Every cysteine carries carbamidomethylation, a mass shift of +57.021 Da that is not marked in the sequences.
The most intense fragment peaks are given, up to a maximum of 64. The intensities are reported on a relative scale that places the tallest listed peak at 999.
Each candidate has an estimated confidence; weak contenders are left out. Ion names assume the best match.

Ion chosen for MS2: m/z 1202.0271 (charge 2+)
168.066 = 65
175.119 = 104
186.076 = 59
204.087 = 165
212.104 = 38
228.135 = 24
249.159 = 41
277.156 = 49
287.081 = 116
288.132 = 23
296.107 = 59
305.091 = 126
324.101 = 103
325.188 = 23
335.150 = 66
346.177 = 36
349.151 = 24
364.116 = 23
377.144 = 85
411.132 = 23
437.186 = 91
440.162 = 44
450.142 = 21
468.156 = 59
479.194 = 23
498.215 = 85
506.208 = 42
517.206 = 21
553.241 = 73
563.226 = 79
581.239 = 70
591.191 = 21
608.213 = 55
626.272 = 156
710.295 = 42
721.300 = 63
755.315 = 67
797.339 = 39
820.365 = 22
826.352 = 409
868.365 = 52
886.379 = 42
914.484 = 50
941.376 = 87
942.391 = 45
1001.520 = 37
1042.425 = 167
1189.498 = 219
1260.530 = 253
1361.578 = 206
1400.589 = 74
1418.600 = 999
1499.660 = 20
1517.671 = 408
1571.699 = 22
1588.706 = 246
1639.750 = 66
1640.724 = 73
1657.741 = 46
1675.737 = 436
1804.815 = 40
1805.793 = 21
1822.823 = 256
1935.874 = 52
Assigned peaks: 175.119 = y1 +R; 335.150 = y2 +C; 498.215 = y3 +Y; 626.272 = y4 +Q; 755.315 = y5 +E; 826.352 = y6 +A; 941.376 = y7 +D; 1042.425 = y8 +T; 1189.498 = y9 +F; 1260.530 = y10 +A; 1361.578 = y11 +T; 1418.600 = y12 +G; 1517.671 = y13 +V; 1588.706 = y14 +A; 1675.737 = y15 +S; 1822.823 = y16 +F; 305.091 = b3 +GSC; 468.156 = b4 +Y; 581.239 = b5 +L; 886.379 = b8 +FSA; 1400.589 = y12-18; 1499.660 = y13-18; 1657.741 = y15-18; 1805.793 = y16-17; 287.081 = b3-18; 450.142 = b4-18; 563.226 = b5-18; 710.295 = b6-18; 868.365 = b8-18; 440.162 = a4; 553.241 = a5; 228.135 = int(AVG); 249.159 = int(YL-28); 277.156 = int(YL); 296.107 = int(CY-28); 324.101 = int(CY); 411.132 = int(SCY); 437.186 = int(CYL)
Leading candidate: GSCYLFSAVGTAFTDAEQYCR (confidence 99%)
Monoisotopic mass: 2402.0307 Da
Error: +3.7 ppm
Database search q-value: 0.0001
Protein's organism: Dreissena polymorpha

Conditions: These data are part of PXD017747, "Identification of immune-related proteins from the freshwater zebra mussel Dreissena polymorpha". The sample material stems from Dreissena polymorpha. Proteolysis: trypsin. MS/MS acquired on Q Exactive HF.